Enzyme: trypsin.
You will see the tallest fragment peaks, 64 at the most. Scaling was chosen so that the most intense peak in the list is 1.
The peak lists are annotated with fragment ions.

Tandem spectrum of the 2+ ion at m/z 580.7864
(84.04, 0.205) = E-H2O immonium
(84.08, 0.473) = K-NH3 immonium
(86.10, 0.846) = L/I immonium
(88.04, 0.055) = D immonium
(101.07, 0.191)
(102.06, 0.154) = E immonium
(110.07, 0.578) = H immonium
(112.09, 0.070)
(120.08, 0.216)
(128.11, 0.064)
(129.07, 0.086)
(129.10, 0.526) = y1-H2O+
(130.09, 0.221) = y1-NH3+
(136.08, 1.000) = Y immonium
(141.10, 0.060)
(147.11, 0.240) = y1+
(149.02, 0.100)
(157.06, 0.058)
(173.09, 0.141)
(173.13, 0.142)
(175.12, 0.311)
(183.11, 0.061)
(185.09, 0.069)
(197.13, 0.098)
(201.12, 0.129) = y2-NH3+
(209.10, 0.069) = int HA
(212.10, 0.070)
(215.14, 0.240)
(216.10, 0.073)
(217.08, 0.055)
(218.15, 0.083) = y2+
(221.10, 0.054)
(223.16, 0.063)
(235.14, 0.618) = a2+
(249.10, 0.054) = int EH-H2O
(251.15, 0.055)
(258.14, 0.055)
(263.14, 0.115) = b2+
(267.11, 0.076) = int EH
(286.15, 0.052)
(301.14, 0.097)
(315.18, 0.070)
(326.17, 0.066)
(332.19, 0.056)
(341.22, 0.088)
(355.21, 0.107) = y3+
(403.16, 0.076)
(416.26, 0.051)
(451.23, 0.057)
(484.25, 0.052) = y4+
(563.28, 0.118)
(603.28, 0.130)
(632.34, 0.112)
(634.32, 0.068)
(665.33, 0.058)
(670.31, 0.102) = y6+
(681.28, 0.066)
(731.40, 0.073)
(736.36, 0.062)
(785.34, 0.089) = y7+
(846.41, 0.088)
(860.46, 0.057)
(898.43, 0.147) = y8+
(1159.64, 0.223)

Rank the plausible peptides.
- YVLDADEHAK - 90%

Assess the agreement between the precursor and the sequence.
The calculated m/z equals 580.7828; accordingly, the error equals +6.3 ppm.

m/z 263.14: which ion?
You are looking at b2+ at m/z 263.14, which corresponds to the first 2 residues (YV), charge 1+.